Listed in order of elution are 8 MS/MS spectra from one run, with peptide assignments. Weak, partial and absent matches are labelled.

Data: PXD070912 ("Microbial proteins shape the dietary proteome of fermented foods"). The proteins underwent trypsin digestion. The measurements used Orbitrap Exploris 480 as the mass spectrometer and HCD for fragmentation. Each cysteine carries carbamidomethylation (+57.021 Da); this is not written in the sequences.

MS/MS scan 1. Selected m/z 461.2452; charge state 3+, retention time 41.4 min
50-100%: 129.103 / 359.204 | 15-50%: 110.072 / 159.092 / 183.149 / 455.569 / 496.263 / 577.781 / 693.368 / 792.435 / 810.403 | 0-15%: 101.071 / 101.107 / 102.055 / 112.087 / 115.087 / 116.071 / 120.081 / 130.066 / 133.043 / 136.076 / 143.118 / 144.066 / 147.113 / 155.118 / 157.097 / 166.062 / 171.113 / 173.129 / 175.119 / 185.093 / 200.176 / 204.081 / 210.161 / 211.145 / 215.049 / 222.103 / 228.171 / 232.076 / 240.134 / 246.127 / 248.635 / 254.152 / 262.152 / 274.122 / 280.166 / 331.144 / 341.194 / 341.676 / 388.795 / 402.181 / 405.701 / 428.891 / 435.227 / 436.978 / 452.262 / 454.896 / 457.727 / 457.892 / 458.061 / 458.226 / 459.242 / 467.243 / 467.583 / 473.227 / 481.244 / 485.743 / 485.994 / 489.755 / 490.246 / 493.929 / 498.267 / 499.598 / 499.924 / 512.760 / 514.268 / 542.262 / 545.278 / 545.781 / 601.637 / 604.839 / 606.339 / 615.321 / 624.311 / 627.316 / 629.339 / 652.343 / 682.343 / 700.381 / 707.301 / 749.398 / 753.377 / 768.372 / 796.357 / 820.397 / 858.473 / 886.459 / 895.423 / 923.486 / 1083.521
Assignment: KVACIGAWHP(+15.99)AR
Probability: 65%
Other candidates: none of these (35%)
Matched peaks:
175.12  y1
359.20  y3
496.26  y4
248.64  y4++
682.34  y5
341.68  y5++
753.38  y6
810.40  y7
405.70  y7++
923.49  y8
1083.52  y9
542.26  y9++
577.78  y10++
627.32  y11++
228.17  b2
459.24  b4
629.34  b6
700.38  b7
886.46  b8
341.19  y3-H2O
210.16  b2-H2O
211.15  b2-NH3
101.11  a1
200.18  a2
455.57  p-NH3+++
143.12  int VA-CO
157.10  int P(+15.99)A-CO
171.11  int VA
185.09  int P(+15.99)A
204.08  int AC-CO
232.08  int AC
246.13  int CI-CO
274.12  int CI
331.14  int VAC
402.18  int ACIG
110.07  Imm-H
112.09  Imm-R-NH3
133.04  Imm-C(cam)
159.09  Imm-W

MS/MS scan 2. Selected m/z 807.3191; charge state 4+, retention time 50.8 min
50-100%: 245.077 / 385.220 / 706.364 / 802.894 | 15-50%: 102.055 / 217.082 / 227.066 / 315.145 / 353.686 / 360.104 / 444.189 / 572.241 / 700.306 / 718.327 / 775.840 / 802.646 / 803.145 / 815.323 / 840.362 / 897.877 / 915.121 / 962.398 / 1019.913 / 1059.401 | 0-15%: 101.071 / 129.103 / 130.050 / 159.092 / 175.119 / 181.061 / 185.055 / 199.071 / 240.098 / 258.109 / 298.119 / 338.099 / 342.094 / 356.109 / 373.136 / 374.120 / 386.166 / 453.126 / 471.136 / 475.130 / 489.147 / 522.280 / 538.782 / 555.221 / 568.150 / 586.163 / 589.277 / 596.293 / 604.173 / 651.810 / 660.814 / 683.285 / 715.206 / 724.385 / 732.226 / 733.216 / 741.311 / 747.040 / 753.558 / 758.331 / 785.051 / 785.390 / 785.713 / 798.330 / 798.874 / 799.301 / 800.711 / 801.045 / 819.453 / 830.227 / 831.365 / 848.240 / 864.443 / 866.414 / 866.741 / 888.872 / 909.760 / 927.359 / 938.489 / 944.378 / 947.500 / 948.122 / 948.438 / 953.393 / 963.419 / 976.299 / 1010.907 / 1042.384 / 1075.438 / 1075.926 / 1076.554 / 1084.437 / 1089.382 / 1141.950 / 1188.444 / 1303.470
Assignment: WQEQQDEDEDEDEDDEDEQIPSHPP(+15.99)R
Probability: 35%
Other candidates: WQEQQDEDEDEDEDDEDEQIPSHP(+15.99)PR (35%); none of these (30%)
The fragments leave the site open.
Matched peaks, assuming the first:
175.12  y1
385.22  y3
522.28  y4
706.36  y6
353.69  y6++
819.45  y7
947.50  y8
1076.55  y9
538.78  y9++
596.29  y10++
660.81  y11++
718.33  y12++
775.84  y13++
840.36  y14++
897.88  y15++
962.40  y16++
1019.91  y17++
1084.44  y18++
1141.95  y19++
315.15  b2
444.19  b3
572.24  b4
700.31  b5
944.38  b7
1059.40  b8
1188.44  b9
1303.47  b10
651.81  y11-H2O++
831.37  y14-H2O++
888.87  y15-H2O++
953.39  y16-H2O++
1010.91  y17-H2O++
1075.44  y18-H2O++
1075.93  y18-NH3++
298.12  b2-NH3
555.22  b4-NH3
683.29  b5-NH3
927.36  b7-NH3
1042.38  b8-NH3
217.08  int DE-CO
227.07  int DE-H2O
240.10  int QE-H2O
245.08  int DE
258.11  int QE
342.09  int DED-H2O
356.11  int EDE-H2O
360.10  int DED
373.14  int QDE
374.12  int EDE
386.17  int QEQ
475.13  int DEDD
489.15  int DEDE
101.07  Imm-Q
102.06  Imm-E
159.09  Imm-W

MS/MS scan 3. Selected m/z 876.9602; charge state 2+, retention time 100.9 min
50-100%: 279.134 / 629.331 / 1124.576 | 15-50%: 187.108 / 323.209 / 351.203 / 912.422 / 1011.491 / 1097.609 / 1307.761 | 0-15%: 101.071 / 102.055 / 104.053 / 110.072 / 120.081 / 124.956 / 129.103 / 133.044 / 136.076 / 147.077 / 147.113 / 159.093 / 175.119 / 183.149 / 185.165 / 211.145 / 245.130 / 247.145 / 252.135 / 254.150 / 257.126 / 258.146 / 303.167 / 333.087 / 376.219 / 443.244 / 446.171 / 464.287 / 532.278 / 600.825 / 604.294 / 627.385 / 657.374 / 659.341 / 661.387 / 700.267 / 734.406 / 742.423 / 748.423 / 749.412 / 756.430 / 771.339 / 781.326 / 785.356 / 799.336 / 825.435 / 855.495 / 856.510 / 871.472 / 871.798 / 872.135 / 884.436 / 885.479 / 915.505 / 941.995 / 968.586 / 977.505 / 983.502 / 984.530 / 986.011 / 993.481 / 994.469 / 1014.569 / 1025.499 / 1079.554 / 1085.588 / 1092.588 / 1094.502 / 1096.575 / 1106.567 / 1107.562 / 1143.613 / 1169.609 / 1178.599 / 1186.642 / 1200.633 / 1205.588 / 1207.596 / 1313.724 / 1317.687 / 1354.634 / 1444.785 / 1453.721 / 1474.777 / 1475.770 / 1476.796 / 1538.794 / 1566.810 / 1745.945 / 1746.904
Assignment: IN(+0.98)GCPIELVEPEILR
Probability: 75%
Other candidates: none of these (25%)
Matched peaks:
175.12  y1
627.39  y5
756.43  y6
855.50  y7
968.59  y8
1097.61  y9
1307.76  y11
734.41  y12++
446.17  b4
785.36  b7
1205.59  b11-H2O
258.15  a3
102.06  Imm-E
133.04  Imm-C(cam)

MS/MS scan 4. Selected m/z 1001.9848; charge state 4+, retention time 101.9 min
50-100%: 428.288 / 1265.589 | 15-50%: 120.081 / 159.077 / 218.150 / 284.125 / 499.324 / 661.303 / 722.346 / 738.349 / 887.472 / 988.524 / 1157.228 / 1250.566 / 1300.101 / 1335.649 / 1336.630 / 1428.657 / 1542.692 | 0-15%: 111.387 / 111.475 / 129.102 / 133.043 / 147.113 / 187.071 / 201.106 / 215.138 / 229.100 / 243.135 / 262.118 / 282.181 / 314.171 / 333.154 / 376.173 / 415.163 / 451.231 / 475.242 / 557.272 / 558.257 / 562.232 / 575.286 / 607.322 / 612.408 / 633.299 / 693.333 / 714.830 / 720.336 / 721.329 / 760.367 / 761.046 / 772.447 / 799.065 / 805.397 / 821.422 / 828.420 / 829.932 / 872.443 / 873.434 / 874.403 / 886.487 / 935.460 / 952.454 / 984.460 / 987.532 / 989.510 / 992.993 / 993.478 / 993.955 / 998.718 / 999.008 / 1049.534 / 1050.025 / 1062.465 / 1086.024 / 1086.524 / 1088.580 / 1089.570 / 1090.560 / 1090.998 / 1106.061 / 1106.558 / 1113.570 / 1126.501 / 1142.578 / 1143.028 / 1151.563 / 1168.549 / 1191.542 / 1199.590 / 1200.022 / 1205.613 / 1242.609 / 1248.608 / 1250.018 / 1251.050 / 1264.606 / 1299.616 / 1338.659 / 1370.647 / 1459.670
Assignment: DAPMFVVGVN(+0.98)EHEYKPELDIISNASCTTNCLAPLAK
Probability: 35%
Other candidates: DAPMFVVGVNEHEYKPELDIISN(+0.98)ASCTTNCLAPLAK (25%); DAPMFVVGVNEHEYKPELDIISNASCTTNCLAPLAK picked at isotope +1 (20%); none of these (20%)
Matched peaks, assuming the first:
147.11  y1
218.15  y2
428.29  y4
499.32  y5
612.41  y6
772.45  y7
886.49  y8
987.53  y9
1088.58  y10
1248.61  y11
1335.65  y12
187.07  b2
284.13  b3
415.16  b4
562.23  b5
661.30  b6
760.37  b7
1199.59  b21++
129.10  y1-H2O
1370.65  b25-NH3++
159.08  a2
282.18  int LAP
376.17  int PMF
475.24  int PMFV
120.08  Imm-F
133.04  Imm-C(cam)

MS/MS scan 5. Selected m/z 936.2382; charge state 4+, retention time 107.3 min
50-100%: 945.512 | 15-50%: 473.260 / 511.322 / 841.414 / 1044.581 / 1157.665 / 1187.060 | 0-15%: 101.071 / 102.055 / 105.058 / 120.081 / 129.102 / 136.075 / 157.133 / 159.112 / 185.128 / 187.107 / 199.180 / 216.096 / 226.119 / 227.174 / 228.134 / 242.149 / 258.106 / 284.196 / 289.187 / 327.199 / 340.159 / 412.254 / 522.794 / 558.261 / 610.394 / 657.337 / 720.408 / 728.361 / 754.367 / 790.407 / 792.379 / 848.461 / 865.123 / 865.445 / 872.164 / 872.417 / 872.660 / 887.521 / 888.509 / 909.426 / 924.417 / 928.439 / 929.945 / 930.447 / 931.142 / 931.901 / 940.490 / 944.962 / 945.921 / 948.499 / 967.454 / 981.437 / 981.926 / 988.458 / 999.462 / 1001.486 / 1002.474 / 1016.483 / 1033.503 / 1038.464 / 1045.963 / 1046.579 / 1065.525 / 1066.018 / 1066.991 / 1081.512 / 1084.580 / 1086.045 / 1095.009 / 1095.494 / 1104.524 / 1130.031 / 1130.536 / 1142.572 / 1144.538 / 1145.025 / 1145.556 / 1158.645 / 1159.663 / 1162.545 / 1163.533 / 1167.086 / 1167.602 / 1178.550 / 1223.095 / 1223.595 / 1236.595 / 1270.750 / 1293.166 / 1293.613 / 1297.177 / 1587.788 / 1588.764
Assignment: ALVQVVNCN(+0.98)GERVFDGELQEGGVLIVPQNFAVAAK
Probability: 80%
Other candidates: ALVQVVN(+0.98)CNGERVFDGELQEGGVLIVPQNFAVAAK (15%)
The fragments leave the site open.
Matched peaks, assuming the first:
289.19  y3
720.41  y7
848.46  y8
945.51  y9
473.26  y9++
1044.58  y10
522.79  y10++
1157.67  y11
1270.75  y12
185.13  b2
284.20  b3
412.25  b4
511.32  b5
610.39  b6
1587.79  b14
1001.49  b18++
1130.03  b20++
1187.06  b22++
1236.60  b23++
129.10  y1-H2O
1178.55  b22-NH3++
157.13  a2
199.18  int LI-CO
226.12  int PQ
227.17  int LI
228.13  int VQ
242.15  int LQ
258.11  int QE
327.20  int VQV
340.16  int PQN
657.34  int PQNFAV
101.07  Imm-Q
102.06  Imm-E
120.08  Imm-F
1130.54  b20++ isotope

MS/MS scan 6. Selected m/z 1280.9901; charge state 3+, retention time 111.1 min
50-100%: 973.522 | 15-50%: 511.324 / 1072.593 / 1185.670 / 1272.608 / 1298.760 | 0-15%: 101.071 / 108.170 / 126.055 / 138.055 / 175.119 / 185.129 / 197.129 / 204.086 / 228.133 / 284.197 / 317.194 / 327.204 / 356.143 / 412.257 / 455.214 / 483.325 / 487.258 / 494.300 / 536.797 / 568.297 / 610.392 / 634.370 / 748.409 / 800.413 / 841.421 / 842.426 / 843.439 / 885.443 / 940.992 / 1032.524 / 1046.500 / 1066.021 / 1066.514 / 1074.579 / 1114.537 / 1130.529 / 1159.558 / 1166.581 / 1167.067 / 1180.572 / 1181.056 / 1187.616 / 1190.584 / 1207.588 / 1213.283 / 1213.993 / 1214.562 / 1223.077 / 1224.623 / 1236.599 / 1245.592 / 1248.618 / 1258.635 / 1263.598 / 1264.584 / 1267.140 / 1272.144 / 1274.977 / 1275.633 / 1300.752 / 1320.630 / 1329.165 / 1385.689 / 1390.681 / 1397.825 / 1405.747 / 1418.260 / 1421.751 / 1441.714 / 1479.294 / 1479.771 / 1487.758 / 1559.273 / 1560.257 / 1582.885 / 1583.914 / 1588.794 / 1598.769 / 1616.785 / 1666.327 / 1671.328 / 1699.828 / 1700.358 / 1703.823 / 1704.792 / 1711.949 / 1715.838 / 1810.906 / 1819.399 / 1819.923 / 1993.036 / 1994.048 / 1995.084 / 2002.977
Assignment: ALVQVVNCN(+0.98)GERVFDGELQEGQVLIVPQNFAVAAR
Probability: 95%
Other candidates: none
Formula: C168H270N48O53S
Matched peaks:
175.12  y1
317.19  y3
634.37  y6
748.41  y7
973.52  y9
1072.59  y10
536.80  y10++
1185.67  y11
1298.76  y12
1397.83  y13
1711.95  y16
1421.75  y26++
1559.27  y28++
185.13  b2
284.20  b3
412.26  b4
511.32  b5
610.39  b6
1819.92  y33-H2O++
494.30  b5-NH3
1263.60  b23-NH3++
197.13  int VP
228.13  int VQ
327.20  int VQV
101.07  Imm-Q

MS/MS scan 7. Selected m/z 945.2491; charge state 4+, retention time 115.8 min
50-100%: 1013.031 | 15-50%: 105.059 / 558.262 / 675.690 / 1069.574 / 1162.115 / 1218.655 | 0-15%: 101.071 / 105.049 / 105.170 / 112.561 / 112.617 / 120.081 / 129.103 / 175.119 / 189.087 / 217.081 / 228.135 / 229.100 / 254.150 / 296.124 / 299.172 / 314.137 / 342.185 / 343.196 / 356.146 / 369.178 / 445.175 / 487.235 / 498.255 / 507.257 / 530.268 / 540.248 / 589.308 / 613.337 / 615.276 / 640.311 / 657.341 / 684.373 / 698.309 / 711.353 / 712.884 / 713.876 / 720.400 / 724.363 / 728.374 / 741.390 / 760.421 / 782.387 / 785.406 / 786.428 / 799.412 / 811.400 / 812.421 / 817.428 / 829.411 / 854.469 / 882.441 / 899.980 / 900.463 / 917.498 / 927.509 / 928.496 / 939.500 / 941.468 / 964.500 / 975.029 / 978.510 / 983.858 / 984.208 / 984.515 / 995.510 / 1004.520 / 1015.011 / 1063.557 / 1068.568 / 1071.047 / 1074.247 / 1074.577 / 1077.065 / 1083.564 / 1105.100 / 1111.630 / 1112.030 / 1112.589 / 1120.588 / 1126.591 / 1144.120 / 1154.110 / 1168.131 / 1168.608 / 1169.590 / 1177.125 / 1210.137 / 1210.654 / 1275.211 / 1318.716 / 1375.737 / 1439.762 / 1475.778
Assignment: DTPMIGTLAGANSLLNALPEEVIQHTFNLKSQQAR
Probability: 99%
Other candidates: none
Formula: C164H269N47O53S
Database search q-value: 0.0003
Matched peaks:
175.12  y1
589.31  y5
899.98  y15++
964.50  y16++
1013.03  y17++
675.69  y17+++
1069.57  y18++
1105.10  y19++
1162.12  y20++
1218.66  y21++
1275.21  y22++
1318.72  y23++
1375.74  y24++
917.50  y24+++
1439.76  y26++
983.86  y27+++
1074.25  y30+++
217.08  b2
314.14  b3
445.18  b4
558.26  b5
615.28  b6
829.41  b8
900.46  b9
927.51  y8-NH3
1074.58  y9-NH3
1004.52  y17-NH3++
1210.14  y21-NH3++
296.12  b3-H2O
540.25  b5-H2O
698.31  b7-H2O
811.40  b8-H2O
882.44  b9-H2O
189.09  a2
530.27  a5
228.14  int LN
229.10  int PM
299.17  int LNA
342.19  int PMI
343.20  int GTLA
356.15  int PEE
613.34  int PMIGTL
101.07  Imm-Q
120.08  Imm-F

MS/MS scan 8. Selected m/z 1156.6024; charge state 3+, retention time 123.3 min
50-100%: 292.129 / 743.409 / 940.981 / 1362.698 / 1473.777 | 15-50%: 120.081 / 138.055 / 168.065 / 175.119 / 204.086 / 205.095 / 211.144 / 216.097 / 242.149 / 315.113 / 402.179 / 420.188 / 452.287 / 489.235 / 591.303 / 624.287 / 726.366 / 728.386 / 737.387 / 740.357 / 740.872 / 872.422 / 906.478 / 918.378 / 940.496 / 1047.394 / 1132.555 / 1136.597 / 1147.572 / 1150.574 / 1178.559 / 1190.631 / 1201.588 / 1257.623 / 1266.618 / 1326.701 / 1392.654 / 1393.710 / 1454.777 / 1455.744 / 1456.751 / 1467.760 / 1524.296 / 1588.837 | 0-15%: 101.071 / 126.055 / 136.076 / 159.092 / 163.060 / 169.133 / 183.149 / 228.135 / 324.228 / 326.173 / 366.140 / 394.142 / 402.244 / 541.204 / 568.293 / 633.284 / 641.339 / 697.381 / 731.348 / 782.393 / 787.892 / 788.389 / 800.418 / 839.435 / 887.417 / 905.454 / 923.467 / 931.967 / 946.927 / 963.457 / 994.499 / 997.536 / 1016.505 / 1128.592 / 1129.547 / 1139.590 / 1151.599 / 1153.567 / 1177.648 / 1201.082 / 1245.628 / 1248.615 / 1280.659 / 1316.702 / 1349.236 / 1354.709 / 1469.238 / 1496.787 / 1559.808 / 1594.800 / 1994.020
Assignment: TNDRPSIGNLAGAN(+0.98)SLLNALPEEVIQQTFNLR picked at isotope +1
Probability: 25%
Other candidates: TNDRPSIGNLAGANSLLN(+0.98)ALPEEVIQQTFNLR picked at isotope +1 (10%); none of these (65%)
Matched peaks, assuming the first:
175.12  y1
402.24  y3
906.48  y7
1473.78  y12
737.39  y12++
216.10  b2
1139.59  b11
905.45  b18++
940.98  b19++
1994.02  b20
997.54  b20++
1455.74  y12-H2O
1456.75  y12-NH3
728.39  y12-H2O++
1559.81  y29-H2O++
839.44  b17-H2O++
931.97  b19-H2O++
1524.30  b29-H2O++
1150.57  p-NH3+++
242.15  int LAG
568.29  int PEEVI
101.07  Imm-Q
120.08  Imm-F